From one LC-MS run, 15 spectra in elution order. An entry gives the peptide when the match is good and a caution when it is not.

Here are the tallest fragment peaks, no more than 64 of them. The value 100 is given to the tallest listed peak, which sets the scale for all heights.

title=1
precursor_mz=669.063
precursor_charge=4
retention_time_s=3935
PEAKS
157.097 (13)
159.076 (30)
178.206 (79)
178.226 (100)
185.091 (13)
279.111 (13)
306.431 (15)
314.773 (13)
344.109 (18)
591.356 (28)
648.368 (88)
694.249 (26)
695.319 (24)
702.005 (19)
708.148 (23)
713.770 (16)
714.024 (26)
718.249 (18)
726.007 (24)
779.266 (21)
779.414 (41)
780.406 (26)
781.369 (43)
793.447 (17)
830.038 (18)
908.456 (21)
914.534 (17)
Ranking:
- DAPSLEEVEGHVADGSATEMGTTK[GG]K (0.55)
Fragment matches: y4+ at 591.356, y5+ at 648.368, y6+ at 779.414, y7+ at 908.456, a2+ at 159.076

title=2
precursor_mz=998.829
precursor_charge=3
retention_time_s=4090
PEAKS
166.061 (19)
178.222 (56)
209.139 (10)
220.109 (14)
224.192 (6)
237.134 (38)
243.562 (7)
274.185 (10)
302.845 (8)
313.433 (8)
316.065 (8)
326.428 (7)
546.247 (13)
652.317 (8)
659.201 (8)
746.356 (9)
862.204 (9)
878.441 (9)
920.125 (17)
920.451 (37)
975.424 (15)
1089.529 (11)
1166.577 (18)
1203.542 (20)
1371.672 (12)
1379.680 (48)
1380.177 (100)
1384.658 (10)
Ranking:
- VHPEGKFVVDVDK[GG]NIDINDVTPNC[Carbamidomethyl]R (0.35)
- VHPEGK[GG]FVVDVDKNIDINDVTPNC[Carbamidomethyl]R (0.25)
The peaks do not settle the modification site.
Fragment matches, assuming the first: y4+ at 546.247, y6+ at 746.356, y8+ at 975.424, y10+ at 1203.542, y23++ at 1379.680, y23+++ at 920.125, b2+ at 237.134, a2+ at 209.139, y23+++ isotope at 920.451, y23++ isotope at 1380.177

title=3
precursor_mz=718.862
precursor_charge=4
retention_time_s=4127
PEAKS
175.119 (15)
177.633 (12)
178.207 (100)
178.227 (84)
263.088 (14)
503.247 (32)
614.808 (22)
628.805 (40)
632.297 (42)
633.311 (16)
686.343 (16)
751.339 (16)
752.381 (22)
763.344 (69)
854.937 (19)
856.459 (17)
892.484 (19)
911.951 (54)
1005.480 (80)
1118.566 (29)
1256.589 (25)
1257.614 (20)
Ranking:
- IKLHQEDNDYINASLIK[GG]MEEAQR (0.90)
Fragment matches: y1+ at 175.119, y5+ at 632.297, y6+ at 763.344, y7+ at 1005.480, y7++ at 503.247, y8+ at 1118.566, y12++ at 752.381, b10+ at 1256.589, b10++ at 628.805

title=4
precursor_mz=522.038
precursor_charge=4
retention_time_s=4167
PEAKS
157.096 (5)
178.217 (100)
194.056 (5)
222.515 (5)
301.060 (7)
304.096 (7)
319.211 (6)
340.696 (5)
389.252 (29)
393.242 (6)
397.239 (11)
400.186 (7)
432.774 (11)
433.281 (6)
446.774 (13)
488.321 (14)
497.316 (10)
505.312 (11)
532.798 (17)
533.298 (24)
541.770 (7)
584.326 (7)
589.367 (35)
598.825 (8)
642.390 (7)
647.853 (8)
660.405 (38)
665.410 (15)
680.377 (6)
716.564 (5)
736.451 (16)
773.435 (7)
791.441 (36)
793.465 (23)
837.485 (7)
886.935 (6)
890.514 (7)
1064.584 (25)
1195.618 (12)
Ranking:
- LNRLPAAGVGDMVMATVK[GG]K (0.99)
Fragment matches: y2+ at 389.252, y3+ at 488.321, y4+ at 589.367, y5+ at 660.405, y6+ at 791.441, y7+ at 890.514, b4+ at 497.316, b6+ at 665.410, b7+ at 736.451, b8+ at 793.465, b8++ at 397.239, b9++ at 446.774, b11+ at 1064.584, b11++ at 532.798, b12+ at 1195.618, b13++ at 647.853, y5-H2O+ at 642.390, y6-H2O+ at 773.435, GV internal at 157.096, GDM internal at 304.096

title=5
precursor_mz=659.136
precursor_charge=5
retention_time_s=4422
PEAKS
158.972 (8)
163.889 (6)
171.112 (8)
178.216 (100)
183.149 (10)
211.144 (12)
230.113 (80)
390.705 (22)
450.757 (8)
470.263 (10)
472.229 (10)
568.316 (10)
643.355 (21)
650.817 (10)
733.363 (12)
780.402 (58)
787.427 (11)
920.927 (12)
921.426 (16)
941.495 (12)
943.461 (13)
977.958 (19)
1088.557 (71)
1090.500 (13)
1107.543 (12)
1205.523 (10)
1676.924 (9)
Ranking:
- LGVTANDVK[GG]NVIIWGNHSSTQYPDVNHAK (0.60)
Fragment matches: y5+ at 568.316, y7+ at 780.402, y7++ at 390.705, y8+ at 943.461, y8++ at 472.229, y16++ at 920.927, b2+ at 171.112, b15-H2O+ at 1676.924, y16++ isotope at 921.426

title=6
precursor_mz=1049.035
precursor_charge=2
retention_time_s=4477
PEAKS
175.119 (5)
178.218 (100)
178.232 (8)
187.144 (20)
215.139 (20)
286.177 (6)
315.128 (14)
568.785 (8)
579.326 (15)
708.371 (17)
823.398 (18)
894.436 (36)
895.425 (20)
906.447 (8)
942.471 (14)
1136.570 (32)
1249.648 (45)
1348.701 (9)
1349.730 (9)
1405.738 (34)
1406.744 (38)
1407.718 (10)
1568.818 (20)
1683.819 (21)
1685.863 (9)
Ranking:
- TIAQDYGVLK[GG]ADEGISFR (0.99)
Fragment matches: y1+ at 175.119, y5+ at 579.326, y6+ at 708.371, y7+ at 823.398, y8+ at 894.436, y9+ at 1136.570, y9++ at 568.785, y10+ at 1249.648, y11+ at 1348.701, y12+ at 1405.738, y13+ at 1568.818, y14+ at 1683.819, y15++ at 906.447, b2+ at 215.139, b3+ at 286.177, a2+ at 187.144, AQD internal at 315.128, y12+ isotope at 1406.744

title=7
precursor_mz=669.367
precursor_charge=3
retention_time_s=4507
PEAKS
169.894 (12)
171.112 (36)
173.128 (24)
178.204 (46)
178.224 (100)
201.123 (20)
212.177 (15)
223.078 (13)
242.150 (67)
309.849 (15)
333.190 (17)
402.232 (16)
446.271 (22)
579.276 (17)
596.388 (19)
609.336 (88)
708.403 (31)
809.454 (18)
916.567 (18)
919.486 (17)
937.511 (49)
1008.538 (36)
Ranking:
- GIALQLC[Carbamidomethyl]K[GG]AGATVYITGR (0.99)
Fragment matches: y3+ at 333.190, y4+ at 446.271, y5+ at 609.336, y6+ at 708.403, y7+ at 809.454, y9+ at 937.511, y10+ at 1008.538, b2+ at 171.112, b3+ at 242.150, b6+ at 596.388, y9-H2O+ at 919.486, TV-CO internal at 173.128, TV internal at 201.123

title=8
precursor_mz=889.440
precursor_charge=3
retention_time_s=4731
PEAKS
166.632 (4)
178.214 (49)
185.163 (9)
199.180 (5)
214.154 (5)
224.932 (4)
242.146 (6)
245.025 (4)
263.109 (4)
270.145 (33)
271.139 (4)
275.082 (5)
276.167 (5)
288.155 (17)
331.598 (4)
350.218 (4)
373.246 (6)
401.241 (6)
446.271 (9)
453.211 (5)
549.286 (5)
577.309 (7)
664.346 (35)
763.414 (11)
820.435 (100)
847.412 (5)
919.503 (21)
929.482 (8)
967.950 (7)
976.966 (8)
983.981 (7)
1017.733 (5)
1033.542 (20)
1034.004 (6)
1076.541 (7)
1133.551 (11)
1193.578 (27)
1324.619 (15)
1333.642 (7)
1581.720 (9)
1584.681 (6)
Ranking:
- SSIINSLK[GG]QEQMC[Carbamidomethyl]NVGVSMGLTR (0.99)
Fragment matches: y2+ at 276.167, y4+ at 446.271, y5+ at 577.309, y6+ at 664.346, y7+ at 763.414, y8+ at 820.435, y9+ at 919.503, y10+ at 1033.542, y11+ at 1193.578, y12+ at 1324.619, y14+ at 1581.720, y19++ at 1133.551, b3+ at 288.155, b4+ at 401.241, y16-NH3++ at 967.950, b3-H2O+ at 270.145, a4+ at 373.246, NVG internal at 271.139, C[Carbamidomethyl]N internal at 275.082

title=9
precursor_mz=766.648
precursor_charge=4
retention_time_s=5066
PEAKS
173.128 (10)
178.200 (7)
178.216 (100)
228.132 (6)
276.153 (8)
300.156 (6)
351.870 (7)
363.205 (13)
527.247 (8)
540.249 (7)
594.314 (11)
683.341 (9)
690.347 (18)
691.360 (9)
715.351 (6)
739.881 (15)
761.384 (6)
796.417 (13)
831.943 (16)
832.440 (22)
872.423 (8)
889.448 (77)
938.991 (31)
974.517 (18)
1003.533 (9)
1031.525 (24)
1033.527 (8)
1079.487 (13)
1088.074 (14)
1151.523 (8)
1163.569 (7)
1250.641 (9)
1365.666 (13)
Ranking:
- KYAPTEAQLNAVDALIDSMSLAK[GG]KDEK (0.50)
- KYAPTEAQLNAVDALIDSMSLAKK[GG]DEK (0.45)
The peaks do not settle the modification site.
Fragment matches, assuming the first: y2+ at 276.153, y6+ at 832.440, y10+ at 1250.641, y11+ at 1365.666, y11++ at 683.341, y12++ at 739.881, y13++ at 796.417, y14++ at 831.943, y16++ at 938.991, y17++ at 974.517, y18++ at 1031.525, y19++ at 1088.074, b3+ at 363.205, b6+ at 690.347, b7+ at 761.384, b8+ at 889.448, b11++ at 594.314, b8-NH3+ at 872.423, DAL internal at 300.156, PTEAQ internal at 527.247

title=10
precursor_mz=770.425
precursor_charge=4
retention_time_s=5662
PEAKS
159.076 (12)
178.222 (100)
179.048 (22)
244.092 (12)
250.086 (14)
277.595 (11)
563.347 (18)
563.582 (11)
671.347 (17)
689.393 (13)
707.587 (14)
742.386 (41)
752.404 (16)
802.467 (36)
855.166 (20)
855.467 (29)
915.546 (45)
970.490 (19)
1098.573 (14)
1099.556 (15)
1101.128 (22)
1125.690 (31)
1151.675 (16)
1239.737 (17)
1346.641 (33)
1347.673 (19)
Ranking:
- SAGGLMFNTGIGQHILK[GG]NPLIINSIIDK (0.60)
Fragment matches: y6+ at 689.393, y7+ at 802.467, y8+ at 915.546, y10+ at 1125.690, y10++ at 563.347, y11+ at 1239.737, b2+ at 159.076

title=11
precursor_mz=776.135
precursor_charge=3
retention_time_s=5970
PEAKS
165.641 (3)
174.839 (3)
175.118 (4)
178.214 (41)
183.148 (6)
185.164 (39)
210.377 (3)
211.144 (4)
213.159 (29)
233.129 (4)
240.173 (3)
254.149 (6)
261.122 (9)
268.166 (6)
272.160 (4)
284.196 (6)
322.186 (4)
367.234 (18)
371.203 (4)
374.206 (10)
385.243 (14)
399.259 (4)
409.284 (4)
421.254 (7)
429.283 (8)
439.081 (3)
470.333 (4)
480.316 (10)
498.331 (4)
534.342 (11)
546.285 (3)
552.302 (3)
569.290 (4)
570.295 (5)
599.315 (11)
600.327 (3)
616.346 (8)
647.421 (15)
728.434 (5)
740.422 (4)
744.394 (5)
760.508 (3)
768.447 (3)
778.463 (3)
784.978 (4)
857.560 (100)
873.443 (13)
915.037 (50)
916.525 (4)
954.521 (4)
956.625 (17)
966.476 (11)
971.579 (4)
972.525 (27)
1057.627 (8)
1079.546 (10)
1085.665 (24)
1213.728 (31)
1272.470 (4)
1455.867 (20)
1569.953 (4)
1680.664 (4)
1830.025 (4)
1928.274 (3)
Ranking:
- IVATLPYIK[GG]QEVPIIIVFR (0.99)
Fragment matches: y1+ at 175.118, y2+ at 322.186, y3+ at 421.254, y4+ at 534.342, y5+ at 647.421, y6+ at 760.508, y7+ at 857.560, y7++ at 429.283, y8+ at 956.625, y9+ at 1085.665, y10+ at 1213.728, y11+ at 1455.867, y11++ at 728.434, y12++ at 784.978, y14++ at 915.037, y15++ at 971.579, y17++ at 1057.627, b2+ at 213.159, b3+ at 284.196, b4+ at 385.243, b5+ at 498.331, b4-H2O+ at 367.234, b5-H2O+ at 480.316, b7-H2O+ at 740.422, a2+ at 185.164, a5+ at 470.333, LP-CO internal at 183.148, LP internal at 211.144, PY-CO internal at 233.129, VAT-H2O internal at 254.149, PY internal at 261.122, VAT internal at 272.160, K[GG]Q internal at 371.203, LPY internal at 374.206, K[GG]QEV internal at 599.315, PYIK[GG] internal at 616.346, PYIK[GG]QE internal at 873.443

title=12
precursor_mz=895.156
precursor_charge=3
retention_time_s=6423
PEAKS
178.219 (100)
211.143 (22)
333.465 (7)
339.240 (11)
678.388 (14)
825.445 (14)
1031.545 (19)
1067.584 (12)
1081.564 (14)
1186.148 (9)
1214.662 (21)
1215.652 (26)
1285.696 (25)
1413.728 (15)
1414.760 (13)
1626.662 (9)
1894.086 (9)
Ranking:
- AALGPLVTGLYDVQAFK[GG]FGDFVLK (0.90)
Fragment matches: y6+ at 678.388, y7+ at 825.445, y8+ at 1067.584, y9+ at 1214.662, y10+ at 1285.696, y11+ at 1413.728, y17++ at 1031.545, y20++ at 1186.148

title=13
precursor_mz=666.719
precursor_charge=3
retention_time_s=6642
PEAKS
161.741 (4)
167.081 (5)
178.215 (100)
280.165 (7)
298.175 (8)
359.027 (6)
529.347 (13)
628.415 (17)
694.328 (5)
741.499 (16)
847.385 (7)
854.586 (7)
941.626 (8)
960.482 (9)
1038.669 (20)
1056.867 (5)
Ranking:
- FGAQNESLLPSILVLLQR (0.90)
Fragment matches: y4+ at 529.347, y5+ at 628.415, y6+ at 741.499, y7+ at 854.586, y9+ at 1038.669, b9+ at 960.482, LPS-H2O internal at 280.165, LPS internal at 298.175

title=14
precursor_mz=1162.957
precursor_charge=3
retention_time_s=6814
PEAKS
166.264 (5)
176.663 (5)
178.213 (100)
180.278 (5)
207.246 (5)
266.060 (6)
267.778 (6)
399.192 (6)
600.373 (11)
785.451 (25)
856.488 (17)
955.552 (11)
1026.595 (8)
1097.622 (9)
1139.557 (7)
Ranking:
- GYSFSLTTFSPSGKLVQIEYALAAVAGGAPSVGIK (0.60)
Fragment matches: y6+ at 600.373, y9+ at 785.451, y10+ at 856.488, y11+ at 955.552, y12+ at 1026.595, y13+ at 1097.622

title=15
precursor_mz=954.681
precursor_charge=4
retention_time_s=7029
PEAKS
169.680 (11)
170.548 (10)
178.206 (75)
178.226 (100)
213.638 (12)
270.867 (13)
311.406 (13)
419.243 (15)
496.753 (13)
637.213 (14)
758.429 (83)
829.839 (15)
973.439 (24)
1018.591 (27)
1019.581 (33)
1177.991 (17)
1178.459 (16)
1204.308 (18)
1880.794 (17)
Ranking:
- C[Carbamidomethyl]TEDMTEDELREFFSQYGDVMDVFIPK[GG]PFR (0.60)
Fragment matches: y3+ at 419.243, y5+ at 758.429, y7+ at 1018.591

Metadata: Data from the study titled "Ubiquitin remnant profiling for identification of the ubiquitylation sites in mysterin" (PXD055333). The sample originates from Homo sapiens. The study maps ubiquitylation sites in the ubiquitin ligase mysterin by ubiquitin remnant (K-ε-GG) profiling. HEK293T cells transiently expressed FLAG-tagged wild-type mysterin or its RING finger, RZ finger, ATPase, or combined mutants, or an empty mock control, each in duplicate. Conditions of this sample: strain: HEK293T; material: cells; genotype: mysterin RING finger mutant (H4014N) overexpression; extract: K-ε-GG ubiquitin remnant peptide enrichment. The digesting enzyme was trypsin. The spectra come from Orbitrap Fusion Lumos, and fragmentation was by HCD.